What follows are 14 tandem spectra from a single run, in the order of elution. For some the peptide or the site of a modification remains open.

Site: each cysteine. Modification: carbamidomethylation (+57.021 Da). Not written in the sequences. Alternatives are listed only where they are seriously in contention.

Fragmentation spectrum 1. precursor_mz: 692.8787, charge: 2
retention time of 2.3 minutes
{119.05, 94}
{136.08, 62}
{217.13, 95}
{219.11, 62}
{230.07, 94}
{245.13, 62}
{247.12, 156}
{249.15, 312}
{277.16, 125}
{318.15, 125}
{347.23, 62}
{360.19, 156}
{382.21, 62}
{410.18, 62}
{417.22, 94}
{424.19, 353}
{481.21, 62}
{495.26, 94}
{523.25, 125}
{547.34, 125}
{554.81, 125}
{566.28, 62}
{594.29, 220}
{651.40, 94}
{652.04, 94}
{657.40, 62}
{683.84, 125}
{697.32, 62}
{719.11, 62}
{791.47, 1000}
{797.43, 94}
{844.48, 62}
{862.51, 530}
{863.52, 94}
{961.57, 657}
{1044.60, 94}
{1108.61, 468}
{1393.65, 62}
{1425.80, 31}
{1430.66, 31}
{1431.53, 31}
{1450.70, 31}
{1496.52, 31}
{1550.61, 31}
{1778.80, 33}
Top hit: LYM[+15.9949]VAPFLSSLK
Confidence: near certain
Elemental formula: C66H105N13O17S | Bonds covered: 6 of 11
Matched peaks: y7 = 791.47 | y9 = 961.57 | y8 = 862.51 | y10 = 1108.61 | b3 = 424.19 | b5 = 594.29 | b2 = 277.16 | internal-M[+15.9949]VA = 318.15 | b4 = 523.25 | y5 = 547.34 | y10^2+ = 554.81 | a4 = 495.26 | immonium Y = 136.08 | y3 = 347.23 | internal-YM[+15.9949]VA = 481.21 | y8-H2O = 844.48

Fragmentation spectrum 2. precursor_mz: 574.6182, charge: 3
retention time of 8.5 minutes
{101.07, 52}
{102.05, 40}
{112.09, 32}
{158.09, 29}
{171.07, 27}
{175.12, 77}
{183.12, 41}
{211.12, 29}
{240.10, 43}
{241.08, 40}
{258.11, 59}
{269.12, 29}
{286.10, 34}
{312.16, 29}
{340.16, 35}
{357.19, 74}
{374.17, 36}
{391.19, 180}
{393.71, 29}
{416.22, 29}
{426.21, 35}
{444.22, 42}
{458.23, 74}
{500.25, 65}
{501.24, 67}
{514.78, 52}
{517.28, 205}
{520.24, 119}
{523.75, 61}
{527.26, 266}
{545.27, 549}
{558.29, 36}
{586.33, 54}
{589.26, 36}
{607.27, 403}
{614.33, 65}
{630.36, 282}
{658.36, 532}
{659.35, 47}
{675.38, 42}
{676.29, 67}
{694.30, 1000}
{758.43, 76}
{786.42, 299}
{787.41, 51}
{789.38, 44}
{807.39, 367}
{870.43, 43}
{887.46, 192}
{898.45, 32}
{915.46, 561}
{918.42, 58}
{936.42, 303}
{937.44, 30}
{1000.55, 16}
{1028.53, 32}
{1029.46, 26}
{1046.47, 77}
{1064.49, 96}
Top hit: RAESTIQELSSESER
Confidence: very likely
Elemental formula: C68H116N22O30 | Bonds covered: 11 of 14
Matched peaks: y6 = 694.30 | b8 = 915.46 | b5 = 545.27 | b6 = 658.36 | y5 = 607.27 | y7 = 807.39 | y8 = 936.42 | b7 = 786.42 | a6 = 630.36 | b5-H2O = 527.26 | a5 = 517.28 | a8 = 887.46 | y3 = 391.19 | y4 = 520.24 | y9 = 1064.49 | y1 = 175.12 | y9-H2O = 1046.47 | b3 = 357.19 | b8^2+ = 458.23 | y6-H2O = 676.29 | y9-H2O^2+ = 523.75 | y8-H2O = 918.42 | b9^2+ = 514.78 | y7-H2O = 789.38 | b4 = 444.22 | b10^2+ = 558.29 | y5-H2O = 589.26 | y3-NH3 = 374.17 | b3-NH3 = 340.16 | b4-H2O = 426.21 | immonium R-NH3 = 112.09 | b9 = 1028.53 | y1-NH3 = 158.09 | b2-NH3 = 211.12 | b7^2+ = 393.71 | a9 = 1000.55

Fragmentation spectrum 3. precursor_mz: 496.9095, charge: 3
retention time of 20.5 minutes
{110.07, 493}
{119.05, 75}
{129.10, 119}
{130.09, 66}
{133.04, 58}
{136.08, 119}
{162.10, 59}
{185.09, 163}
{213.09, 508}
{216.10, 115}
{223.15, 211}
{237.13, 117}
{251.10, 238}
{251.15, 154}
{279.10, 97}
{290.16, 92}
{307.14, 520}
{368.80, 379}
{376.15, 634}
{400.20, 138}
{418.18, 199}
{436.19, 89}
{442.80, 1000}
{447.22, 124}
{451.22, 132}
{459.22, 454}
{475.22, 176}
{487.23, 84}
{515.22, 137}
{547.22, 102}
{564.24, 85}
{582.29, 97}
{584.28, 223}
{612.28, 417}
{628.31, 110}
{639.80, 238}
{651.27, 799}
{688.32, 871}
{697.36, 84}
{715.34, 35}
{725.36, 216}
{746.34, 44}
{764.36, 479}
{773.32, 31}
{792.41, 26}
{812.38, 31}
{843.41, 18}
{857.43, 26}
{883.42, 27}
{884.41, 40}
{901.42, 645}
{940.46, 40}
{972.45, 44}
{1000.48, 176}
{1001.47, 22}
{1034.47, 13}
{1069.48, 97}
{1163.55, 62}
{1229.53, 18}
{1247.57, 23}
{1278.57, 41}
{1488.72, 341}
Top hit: IPDYVHISQECK
Confidence: near certain
Elemental formula: C65H101N17O21S | Bonds covered: 10 of 11
Matched peaks: y11^2+ = 688.32 | y5 = 651.27 | y7 = 901.42 | internal-PDY = 376.15 | y2 = 307.14 | internal-PD = 213.09 | immonium H = 110.07 | y6 = 764.36 | y11^3+ = 459.22 | internal-PDYVH = 612.28 | parent = 1488.72 | y10^2+ = 639.80 | b6 = 725.36 | y3-H2O = 418.18 | y8 = 1000.48 | internal-PDYV = 475.22 | internal-PD-CO = 185.09 | internal-YVH = 400.20 | internal-DYVH = 515.22 | y7^2+ = 451.22 | y1-H2O = 129.10 | immonium Y = 136.08 | internal-VH = 237.13 | internal-SQ = 216.10 | y4-NH3 = 547.22 | internal-DY = 279.10 | y9^2+ = 582.29 | y3 = 436.19 | y4 = 564.24 | y1-NH3 = 130.09 | y9 = 1163.55 | y6-H2O = 746.34 | y10 = 1278.57 | y7-H2O = 883.42

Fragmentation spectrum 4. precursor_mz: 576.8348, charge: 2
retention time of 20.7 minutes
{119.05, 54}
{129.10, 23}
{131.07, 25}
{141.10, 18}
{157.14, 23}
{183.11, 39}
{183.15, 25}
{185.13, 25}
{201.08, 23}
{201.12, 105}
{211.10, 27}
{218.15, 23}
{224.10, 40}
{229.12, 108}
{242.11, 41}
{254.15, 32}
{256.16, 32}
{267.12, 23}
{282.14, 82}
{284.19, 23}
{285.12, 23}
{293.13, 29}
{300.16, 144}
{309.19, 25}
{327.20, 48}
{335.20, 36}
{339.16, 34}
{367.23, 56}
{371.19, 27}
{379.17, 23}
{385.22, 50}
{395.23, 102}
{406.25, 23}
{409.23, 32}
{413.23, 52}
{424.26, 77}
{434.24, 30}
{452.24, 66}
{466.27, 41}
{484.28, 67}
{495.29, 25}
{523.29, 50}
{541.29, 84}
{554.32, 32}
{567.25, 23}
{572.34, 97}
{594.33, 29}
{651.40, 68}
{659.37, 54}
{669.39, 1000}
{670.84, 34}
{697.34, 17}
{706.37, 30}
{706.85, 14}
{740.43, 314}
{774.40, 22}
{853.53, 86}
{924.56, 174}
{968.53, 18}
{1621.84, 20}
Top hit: EVALAPPGSIAK
Confidence: near certain
Elemental formula: C52H89N13O16 | Bonds covered: 6 of 11
Matched peaks: y7 = 669.39 | y8 = 740.43 | y10 = 924.56 | b3 = 300.16 | b2 = 229.12 | b4-H2O = 395.23 | y6 = 572.34 | y9 = 853.53 | b3-H2O = 282.14 | y7-H2O = 651.40 | b5 = 484.28 | b4 = 413.23 | internal-PPGSIA = 523.29 | b5-H2O = 466.27 | y7^2+ = 335.20 | internal-PPGS = 339.16 | b2-H2O = 211.10 | internal-AL = 185.13 | y2 = 218.15

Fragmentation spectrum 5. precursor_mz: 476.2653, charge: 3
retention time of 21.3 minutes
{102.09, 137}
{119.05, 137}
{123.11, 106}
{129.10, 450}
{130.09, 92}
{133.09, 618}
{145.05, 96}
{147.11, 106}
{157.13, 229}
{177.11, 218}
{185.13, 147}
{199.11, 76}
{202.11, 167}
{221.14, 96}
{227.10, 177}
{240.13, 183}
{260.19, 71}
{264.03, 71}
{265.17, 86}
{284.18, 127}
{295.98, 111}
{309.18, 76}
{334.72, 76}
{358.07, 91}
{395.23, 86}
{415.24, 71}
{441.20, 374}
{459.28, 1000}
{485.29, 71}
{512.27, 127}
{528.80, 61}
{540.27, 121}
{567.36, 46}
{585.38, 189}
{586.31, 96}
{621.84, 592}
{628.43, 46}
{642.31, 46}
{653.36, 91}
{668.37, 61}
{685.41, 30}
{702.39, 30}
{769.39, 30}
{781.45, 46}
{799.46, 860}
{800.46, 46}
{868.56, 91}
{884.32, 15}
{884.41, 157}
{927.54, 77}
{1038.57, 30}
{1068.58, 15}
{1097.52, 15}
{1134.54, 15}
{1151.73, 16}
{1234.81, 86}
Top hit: ALADEKPEVDVLK
Confidence: near certain
Elemental formula: C63H107N15O22 | Bonds covered: 7 of 12
Matched peaks: y7 = 799.46 | y11^2+ = 621.84 | y1-H2O = 129.10 | internal-PEVD = 441.20 | a2 = 157.13 | b2 = 185.13 | internal-PEVDV = 540.27 | y1 = 147.11 | y10^2+ = 586.31 | y8 = 927.54 | y9^2+ = 528.80 | y7-H2O = 781.45 | y6 = 702.39 | y9-H2O = 1038.57

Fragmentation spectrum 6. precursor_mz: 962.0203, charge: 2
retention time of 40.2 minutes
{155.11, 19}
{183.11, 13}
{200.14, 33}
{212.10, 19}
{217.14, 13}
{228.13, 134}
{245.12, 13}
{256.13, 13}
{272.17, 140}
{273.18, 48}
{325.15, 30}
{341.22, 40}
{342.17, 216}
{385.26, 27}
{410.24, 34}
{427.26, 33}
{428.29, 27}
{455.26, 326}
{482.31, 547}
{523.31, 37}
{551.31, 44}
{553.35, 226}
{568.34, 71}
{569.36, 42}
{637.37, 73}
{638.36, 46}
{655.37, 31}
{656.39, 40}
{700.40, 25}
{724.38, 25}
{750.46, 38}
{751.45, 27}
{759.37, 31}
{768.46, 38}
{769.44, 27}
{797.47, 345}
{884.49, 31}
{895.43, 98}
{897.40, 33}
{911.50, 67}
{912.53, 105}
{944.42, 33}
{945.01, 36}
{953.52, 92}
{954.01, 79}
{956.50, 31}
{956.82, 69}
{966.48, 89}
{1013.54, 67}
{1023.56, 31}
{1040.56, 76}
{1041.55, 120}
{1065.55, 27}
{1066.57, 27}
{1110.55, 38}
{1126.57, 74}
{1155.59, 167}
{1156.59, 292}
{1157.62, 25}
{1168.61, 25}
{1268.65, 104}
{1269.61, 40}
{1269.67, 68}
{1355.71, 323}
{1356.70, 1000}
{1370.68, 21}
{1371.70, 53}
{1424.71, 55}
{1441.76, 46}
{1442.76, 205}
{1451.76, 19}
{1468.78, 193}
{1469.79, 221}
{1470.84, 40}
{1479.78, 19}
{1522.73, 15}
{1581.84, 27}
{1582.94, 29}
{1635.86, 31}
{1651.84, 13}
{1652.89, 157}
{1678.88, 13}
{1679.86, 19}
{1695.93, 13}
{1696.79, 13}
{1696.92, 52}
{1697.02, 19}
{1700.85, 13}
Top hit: NINLLSLDENPFAPIPR
Confidence: near certain
Elemental formula: C87H139N23O26 | Bonds covered: 14 of 16
Matched peaks: y4 = 482.31 | y7 = 797.47 | b4 = 455.26 | y12 = 1355.71 | y5 = 553.35 | y13 M+1 = 1469.79 | b3 = 342.17 | y13 = 1468.78 | y10 = 1155.59 | y2 = 272.17 | b2 = 228.13 | y11 = 1268.65 | parent-NH3^2+ = 953.52 | y9 = 1040.56 | b10 = 1126.57 | b6-H2O = 637.37 | b5 = 568.34 | y8 = 911.50 | b13-NH3 = 1424.71 | b6-NH3 = 638.36 | b13 = 1441.76 | internal-INL = 341.22 | b7-H2O = 750.46 | b7 = 768.46 | a2 = 200.14 | b6 = 655.37 | b3-NH3 = 325.15 | y3 = 385.26 | y14 = 1581.84 | y6 = 700.40 | b12 = 1370.68 | y13-NH3 = 1451.76 | b15 = 1651.84 | y15-NH3 = 1678.88 | y15 = 1695.93

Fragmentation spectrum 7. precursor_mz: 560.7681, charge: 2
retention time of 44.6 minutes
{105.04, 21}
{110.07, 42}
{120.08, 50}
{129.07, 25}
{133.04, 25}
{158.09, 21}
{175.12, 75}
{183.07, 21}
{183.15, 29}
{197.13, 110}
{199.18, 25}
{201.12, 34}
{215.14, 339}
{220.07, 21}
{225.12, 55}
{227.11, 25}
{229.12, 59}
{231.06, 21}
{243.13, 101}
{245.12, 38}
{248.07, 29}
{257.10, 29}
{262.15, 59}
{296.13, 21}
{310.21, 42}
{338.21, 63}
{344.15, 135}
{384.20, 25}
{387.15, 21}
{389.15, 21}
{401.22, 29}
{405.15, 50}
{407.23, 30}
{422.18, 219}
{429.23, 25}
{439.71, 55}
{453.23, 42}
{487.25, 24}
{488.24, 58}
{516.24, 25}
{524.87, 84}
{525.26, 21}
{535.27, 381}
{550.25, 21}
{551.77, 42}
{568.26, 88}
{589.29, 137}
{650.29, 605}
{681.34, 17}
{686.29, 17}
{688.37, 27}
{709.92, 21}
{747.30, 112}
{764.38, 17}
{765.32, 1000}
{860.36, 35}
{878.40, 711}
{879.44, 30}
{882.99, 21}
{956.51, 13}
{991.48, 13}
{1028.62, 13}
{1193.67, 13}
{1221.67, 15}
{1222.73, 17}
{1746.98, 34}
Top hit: ELLDDLCSR
Confidence: near certain
Elemental formula: C45H77N13O18S | Bonds covered: 7 of 8
Matched peaks: y6 = 765.32 | y7 = 878.40 | y5 = 650.29 | y4 = 535.27 | a2 = 215.14 | y3 = 422.18 | internal-LDD = 344.15 | y6-H2O = 747.30 | b2 = 243.13 | b5-H2O = 568.26 | y1 = 175.12 | b3-H2O = 338.21 | y2 = 262.15 | internal-LD = 229.12 | b2-H2O = 225.12 | y7^2+ = 439.71 | y3-NH3 = 405.15 | b4-H2O = 453.23 | parent-H2O^2+ = 551.77 | y2-NH3 = 245.12 | internal-CS = 248.07 | y1-NH3 = 158.09 | internal-CS-CO = 220.07 | internal-DLC = 389.15 | b6-H2O = 681.34

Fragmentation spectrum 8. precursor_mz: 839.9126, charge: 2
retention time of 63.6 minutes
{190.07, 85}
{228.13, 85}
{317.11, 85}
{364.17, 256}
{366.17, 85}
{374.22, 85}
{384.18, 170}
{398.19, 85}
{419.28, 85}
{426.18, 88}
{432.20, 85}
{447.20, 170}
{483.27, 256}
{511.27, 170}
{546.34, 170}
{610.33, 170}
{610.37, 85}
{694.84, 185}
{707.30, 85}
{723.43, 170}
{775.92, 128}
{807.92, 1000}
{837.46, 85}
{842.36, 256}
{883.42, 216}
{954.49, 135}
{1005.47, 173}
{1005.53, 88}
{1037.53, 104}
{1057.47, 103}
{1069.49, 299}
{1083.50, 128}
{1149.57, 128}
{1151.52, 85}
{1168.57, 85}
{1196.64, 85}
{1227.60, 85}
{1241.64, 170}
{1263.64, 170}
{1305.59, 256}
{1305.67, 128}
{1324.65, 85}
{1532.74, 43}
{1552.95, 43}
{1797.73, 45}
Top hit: LIM[+15.9949]HVINSMLM[+15.9949]GCK
Confidence: likely
Next best: LIM[+15.9949]HVINSM[+15.9949]LMGCK, long shot
Matched peaks (first sequence): parent-CH4SO^2+ = 807.92 | y9 = 1069.49 | y3 = 364.17 | y7 = 842.36 | y11 = 1305.59 | y4-CH4SO = 447.20 | b4 = 511.27 | b5-CH4SO = 546.34 | b5 = 610.33 | b6 = 723.43 | b9-H2O = 1037.53 | b3 = 374.22 | internal-IM[+15.9949]H = 398.19 | b7 = 837.46 | y10-NH3 = 1151.52 | y10 = 1168.57 | b13 = 1532.74

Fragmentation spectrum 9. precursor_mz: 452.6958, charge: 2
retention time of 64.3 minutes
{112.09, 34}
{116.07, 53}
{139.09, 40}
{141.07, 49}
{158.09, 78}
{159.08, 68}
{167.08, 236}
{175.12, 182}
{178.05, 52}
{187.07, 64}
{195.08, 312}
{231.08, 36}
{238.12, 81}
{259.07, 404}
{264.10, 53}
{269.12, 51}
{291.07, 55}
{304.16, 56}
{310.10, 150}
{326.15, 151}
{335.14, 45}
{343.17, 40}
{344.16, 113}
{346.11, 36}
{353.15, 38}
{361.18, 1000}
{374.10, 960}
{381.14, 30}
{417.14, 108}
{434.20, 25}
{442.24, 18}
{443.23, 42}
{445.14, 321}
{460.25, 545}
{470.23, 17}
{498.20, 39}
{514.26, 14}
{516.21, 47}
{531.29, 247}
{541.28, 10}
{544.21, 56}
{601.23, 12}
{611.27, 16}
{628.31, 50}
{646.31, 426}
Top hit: [-17.0265]-QM[+15.9949]DAVGER
Confidence: near certain
Elemental formula: C35H57N11O15S | Bonds covered: 6 of 7
Matched peaks: y3 = 361.18 | b3 = 374.10 | y4 = 460.25 | y6 = 646.31 | b2 = 259.07 | b4 = 445.14 | b2-CH4SO = 195.08 | y5 = 531.29 | y1 = 175.12 | b3-CH4SO = 310.10 | y3-NH3 = 344.16 | a4 = 417.14 | y1-NH3 = 158.09 | internal-DA-CO = 159.08 | internal-DA = 187.07 | b5 = 544.21 | y2 = 304.16 | y6-H2O = 628.31 | a5 = 516.21 | y3-H2O = 343.17 | a2 = 231.08 | a3 = 346.11 | immonium R-NH3 = 112.09 | b4-CH4SO = 381.14 | y4-H2O = 442.24 | y5-NH3 = 514.26 | b6 = 601.23

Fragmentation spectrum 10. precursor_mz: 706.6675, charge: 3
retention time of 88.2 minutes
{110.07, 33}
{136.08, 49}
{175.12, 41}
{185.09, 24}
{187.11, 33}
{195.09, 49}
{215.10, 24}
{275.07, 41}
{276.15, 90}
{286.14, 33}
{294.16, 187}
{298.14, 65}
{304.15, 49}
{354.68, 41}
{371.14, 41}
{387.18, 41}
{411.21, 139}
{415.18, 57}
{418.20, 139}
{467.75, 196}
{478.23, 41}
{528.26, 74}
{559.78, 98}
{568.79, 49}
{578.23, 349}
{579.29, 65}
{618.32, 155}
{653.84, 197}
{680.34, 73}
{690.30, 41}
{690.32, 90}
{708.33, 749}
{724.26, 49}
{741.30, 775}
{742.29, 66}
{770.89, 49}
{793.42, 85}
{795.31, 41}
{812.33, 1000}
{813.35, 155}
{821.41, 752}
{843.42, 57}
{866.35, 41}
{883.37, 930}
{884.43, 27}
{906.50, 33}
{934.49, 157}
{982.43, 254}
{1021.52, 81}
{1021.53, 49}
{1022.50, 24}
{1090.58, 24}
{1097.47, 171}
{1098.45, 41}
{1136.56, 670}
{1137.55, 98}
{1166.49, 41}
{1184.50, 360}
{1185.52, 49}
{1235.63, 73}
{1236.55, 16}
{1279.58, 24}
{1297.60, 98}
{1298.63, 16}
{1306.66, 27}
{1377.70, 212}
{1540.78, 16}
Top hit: HGVPSTEILSDVAAYCNER
Confidence: near certain
Elemental formula: C89H140N26O32S | Bonds covered: 15 of 18
Matched peaks: y6 = 812.33 | y7 = 883.37 | y5 = 741.30 | b8 = 821.41 | b7 = 708.33 | b11 = 1136.56 | y10 = 1184.50 | y4 = 578.23 | y8 = 982.43 | b14 = 1377.70 | b13^2+ = 653.84 | b9^2+ = 467.75 | b3 = 294.16 | y9 = 1097.47 | b9 = 934.49 | b12^2+ = 618.32 | b8^2+ = 411.21 | y3 = 418.20 | b11-H2O^2+ = 559.78 | y11 = 1297.60 | b7-H2O = 690.32 | b3-H2O = 276.15 | a8 = 793.42 | b14-H2O^2+ = 680.34 | b12 = 1235.63 | b6 = 579.29 | internal-PSTE = 415.18 | b10 = 1021.53 | immonium Y = 136.08 | b2 = 195.09 | b11^2+ = 568.79 | y5-NH3 = 724.26 | b15^2+ = 770.89 | y1 = 175.12 | b5 = 478.23 | y6-NH3 = 795.31 | y7-NH3 = 866.35 | y10-H2O = 1166.49 | immonium H = 110.07 | internal-PST = 286.14 | a9 = 906.50 | b13 = 1306.66 | internal-DV = 215.10 | y11-H2O = 1279.58 | b15 = 1540.78

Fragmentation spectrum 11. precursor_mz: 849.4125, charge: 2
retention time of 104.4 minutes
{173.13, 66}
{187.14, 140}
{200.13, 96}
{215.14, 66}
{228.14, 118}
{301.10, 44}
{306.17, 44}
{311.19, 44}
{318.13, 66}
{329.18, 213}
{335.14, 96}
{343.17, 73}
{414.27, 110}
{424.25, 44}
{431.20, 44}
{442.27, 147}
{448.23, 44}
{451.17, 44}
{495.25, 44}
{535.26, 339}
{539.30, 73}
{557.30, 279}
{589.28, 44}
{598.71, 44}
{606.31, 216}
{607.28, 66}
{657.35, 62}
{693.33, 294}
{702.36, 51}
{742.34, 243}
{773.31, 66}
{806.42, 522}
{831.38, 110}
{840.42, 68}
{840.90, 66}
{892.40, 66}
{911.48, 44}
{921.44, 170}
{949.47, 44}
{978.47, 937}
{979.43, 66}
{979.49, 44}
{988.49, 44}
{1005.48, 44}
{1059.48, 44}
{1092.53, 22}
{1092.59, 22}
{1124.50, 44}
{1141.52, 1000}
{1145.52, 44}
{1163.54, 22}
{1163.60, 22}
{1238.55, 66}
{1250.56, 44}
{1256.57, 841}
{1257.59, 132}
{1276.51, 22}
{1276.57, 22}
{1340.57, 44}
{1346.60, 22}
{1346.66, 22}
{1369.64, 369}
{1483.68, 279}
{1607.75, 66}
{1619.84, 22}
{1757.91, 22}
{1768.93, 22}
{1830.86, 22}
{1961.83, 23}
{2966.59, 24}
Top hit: TLNLDYGDLSASLCR
Confidence: near certain
Elemental formula: C71H116N20O26S | Bonds covered: 12 of 14
Matched peaks: y10 = 1141.52 | y9 = 978.47 | y11 = 1256.57 | y7 = 806.42 | y12 = 1369.64 | y4 = 535.26 | y6 = 693.33 | y13 = 1483.68 | b5 = 557.30 | y13^2+ = 742.34 | y5 = 606.31 | b3 = 329.18 | y8 = 921.44 | b4 = 442.27 | a2 = 187.14 | a4 = 414.27 | y2 = 335.14 | parent-H2O^2+ = 840.42 | b2 = 215.14 | y2-NH3 = 318.13 | parent-NH3^2+ = 840.90 | b8 = 892.40 | y11-H2O = 1238.55 | b6-H2O = 702.36 | y5-NH3 = 589.28 | b4-H2O = 424.25 | y3 = 448.23 | b9 = 1005.48 | y10-NH3 = 1124.50 | b10 = 1092.53 | b11 = 1163.54 | b13-NH3 = 1346.66

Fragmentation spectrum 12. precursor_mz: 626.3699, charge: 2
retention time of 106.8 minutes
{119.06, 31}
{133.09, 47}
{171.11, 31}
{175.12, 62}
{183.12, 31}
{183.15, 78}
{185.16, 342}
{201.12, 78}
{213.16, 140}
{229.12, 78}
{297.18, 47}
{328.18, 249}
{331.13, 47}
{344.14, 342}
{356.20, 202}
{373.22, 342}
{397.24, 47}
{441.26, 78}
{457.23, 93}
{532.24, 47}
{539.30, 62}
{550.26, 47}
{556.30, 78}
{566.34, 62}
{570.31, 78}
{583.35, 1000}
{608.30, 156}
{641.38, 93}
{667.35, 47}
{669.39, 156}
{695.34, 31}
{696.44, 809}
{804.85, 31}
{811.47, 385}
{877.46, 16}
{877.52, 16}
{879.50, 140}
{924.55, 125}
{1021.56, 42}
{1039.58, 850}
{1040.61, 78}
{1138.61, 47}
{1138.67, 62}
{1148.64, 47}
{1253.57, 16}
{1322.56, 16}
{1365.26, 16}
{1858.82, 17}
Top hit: LVDLDLPIPTR
Confidence: near certain
Elemental formula: C57H98N14O17 | Bonds covered: 7 of 10
Matched peaks: y5 = 583.35 | y9 = 1039.58 | y6 = 696.44 | y7 = 811.47 | a2 = 185.16 | internal-DLD = 344.14 | y3 = 373.22 | b3 = 328.18 | y3-NH3 = 356.20 | b6 = 669.39 | b2 = 213.16 | b8 = 879.50 | y8 = 924.55 | internal-DL-CO = 201.12 | internal-DL = 229.12 | b4 = 441.26 | b5 = 556.30 | y10 = 1138.67 | y5-NH3 = 566.34 | y9-H2O = 1021.56

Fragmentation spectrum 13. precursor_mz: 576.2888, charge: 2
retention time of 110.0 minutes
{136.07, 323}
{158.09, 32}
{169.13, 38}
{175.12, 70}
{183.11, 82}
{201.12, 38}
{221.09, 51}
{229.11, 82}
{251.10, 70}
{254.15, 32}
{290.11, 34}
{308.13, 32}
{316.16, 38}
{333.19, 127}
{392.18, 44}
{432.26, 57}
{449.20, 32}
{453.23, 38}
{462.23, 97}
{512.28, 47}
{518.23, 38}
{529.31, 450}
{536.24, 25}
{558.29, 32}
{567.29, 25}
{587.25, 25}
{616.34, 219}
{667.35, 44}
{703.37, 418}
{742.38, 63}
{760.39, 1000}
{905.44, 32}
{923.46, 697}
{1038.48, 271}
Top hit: LDYQLGETGR
Confidence: near certain
Elemental formula: C49H78N14O18 | Bonds covered: 6 of 9
Matched peaks: y7 = 760.39 | y8 = 923.46 | immonium Y = 136.07 | y9 = 1038.48 | y3 = 333.19 | y4 = 462.23 | b2 = 229.11 | y1 = 175.12 | y7-H2O = 742.38 | b3 = 392.18 | a2 = 201.12 | y3-NH3 = 316.16 | y8-H2O^2+ = 453.23 | y1-NH3 = 158.09 | y8-H2O = 905.44

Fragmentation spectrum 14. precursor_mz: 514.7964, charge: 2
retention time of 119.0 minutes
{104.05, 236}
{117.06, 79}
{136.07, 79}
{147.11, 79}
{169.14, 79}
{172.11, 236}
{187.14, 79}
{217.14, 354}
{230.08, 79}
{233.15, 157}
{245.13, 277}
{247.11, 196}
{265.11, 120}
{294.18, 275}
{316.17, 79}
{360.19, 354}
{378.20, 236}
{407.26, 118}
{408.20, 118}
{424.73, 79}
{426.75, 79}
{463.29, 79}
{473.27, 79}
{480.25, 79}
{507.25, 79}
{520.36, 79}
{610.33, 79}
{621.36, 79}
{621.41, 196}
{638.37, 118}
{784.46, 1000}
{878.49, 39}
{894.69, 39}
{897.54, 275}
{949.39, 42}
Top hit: MLYTILFK
Confidence: near certain
Elemental formula: C51H81N9O11S | Bonds covered: 6 of 7
Matched peaks: y6 = 784.46 | a2 = 217.14 | internal-LYT-H2O = 360.19 | b2 = 245.13 | y2 = 294.18 | y7 = 897.54 | immonium M = 104.05 | internal-LYT = 378.20 | y5 = 621.41 | b3 = 408.20 | immonium Y = 136.07 | y1 = 147.11 | y4 = 520.36

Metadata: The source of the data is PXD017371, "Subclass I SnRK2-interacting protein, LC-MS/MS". Taxonomy: Arabidopsis thaliana. Subclass I SnRK2-GFP or GFP-only expressing Arabidopsis seedlings were treated with mannitol and immunoprecipitated with anti-GFP beads to find interacting proteins. Identified by LC-MS/MS, with GFP-only plants as the control for nonspecific binders. Recorded for this sample: material: seedlings, GFP immunoprecipitate; extract: anti-GFP co-immunoprecipitation. Digestion: trypsin. MS/MS acquired on TripleTOF 5600.